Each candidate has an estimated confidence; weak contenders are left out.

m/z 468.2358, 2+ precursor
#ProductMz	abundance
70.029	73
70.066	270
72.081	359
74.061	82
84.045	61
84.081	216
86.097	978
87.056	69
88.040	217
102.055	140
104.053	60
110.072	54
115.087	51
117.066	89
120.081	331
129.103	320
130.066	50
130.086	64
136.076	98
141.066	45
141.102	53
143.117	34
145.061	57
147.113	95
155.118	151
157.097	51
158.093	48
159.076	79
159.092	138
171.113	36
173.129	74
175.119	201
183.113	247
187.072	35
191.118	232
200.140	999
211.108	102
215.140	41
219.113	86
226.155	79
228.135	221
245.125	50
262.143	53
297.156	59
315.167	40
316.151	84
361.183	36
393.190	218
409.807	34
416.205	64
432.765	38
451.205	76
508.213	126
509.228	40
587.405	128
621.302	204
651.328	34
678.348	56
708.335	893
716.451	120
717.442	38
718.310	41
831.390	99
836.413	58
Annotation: y1 +R at 175.119; y3 +MS at 393.190; y5 +LD at 621.302; y6 +S at 708.335; b2 +NL at 228.135; b3 +S at 315.167; y1-NH3 at 158.093; y2-NH3 at 245.125; b2-NH3 at 211.108; b3-H2O at 297.156; a1 at 87.056; a2 at 200.140; int. SLD at 316.151; Imm-L/I at 86.097; Imm-D at 88.040; Imm-M at 104.053
Suggested sequence: NLSLDMSR (99%)
Modifications: none; Elemental formula: C37H66N12O14S; Explained intensity: 48%; Bonds covered: 4 of 7; Protein match: Aminotransferase (ANACAC_01902, B0MEA7); Position in protein: 40-47

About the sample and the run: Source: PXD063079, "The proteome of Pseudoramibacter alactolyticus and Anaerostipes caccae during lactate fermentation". Organisms in this study: Anaerostipes caccae and Pseudoramibacter alactolyticus. Sample details: material: cells; time: mid-exponential phase. Protein cleavage by trypsin. How were the spectra acquired? On Q Exactive, using HCD.